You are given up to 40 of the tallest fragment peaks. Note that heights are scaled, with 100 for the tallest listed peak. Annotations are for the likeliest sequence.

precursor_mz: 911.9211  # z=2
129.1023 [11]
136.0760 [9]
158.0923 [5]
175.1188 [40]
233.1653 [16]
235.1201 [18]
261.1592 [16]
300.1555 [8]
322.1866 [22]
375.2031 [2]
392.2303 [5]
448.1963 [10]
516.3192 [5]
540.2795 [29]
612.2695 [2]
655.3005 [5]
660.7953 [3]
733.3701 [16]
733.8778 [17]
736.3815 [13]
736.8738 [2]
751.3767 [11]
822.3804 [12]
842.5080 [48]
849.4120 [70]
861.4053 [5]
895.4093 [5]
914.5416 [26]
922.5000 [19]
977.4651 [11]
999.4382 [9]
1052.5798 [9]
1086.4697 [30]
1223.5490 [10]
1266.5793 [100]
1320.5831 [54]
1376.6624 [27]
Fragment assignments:
136.0760 → imm(Y)
158.0923 → y1-NH3
175.1188 → y1
233.1653 → a2
261.1592 → b2
375.2031 → b3
540.2795 → y4
612.2695 → y10++
655.3005 → y5
660.7953 → y11++
999.4382 → y8
1086.4697 → y9
1320.5831 → y11
Call: LFNQPHSNTEDYTTR
Conf.: firm, 99%
PTMs: none
Molecular formula: C78H115N23O28
Calculated monoisotopic mass: 1821.8282 Da
Intensity explained: 31%
Cleavages seen: 9 of 14
Neutral mass: 1821.828 Da

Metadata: Species: Arabidopsis thaliana. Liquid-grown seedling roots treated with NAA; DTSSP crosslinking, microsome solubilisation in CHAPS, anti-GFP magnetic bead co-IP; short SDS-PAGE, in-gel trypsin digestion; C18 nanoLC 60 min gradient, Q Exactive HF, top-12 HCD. Sample conditions: strain: Col-0; material: roots; treatment: naphthyl acetic acid; dose: 5 µM; time: 3 days after treatment (17 days growth); medium: 0.3x Murashige and Skoog, 1% sucrose, liquid; extract: anti-GFP co-immunoprecipitation of crosslinked microsomes. Protein cleavage by trypsin.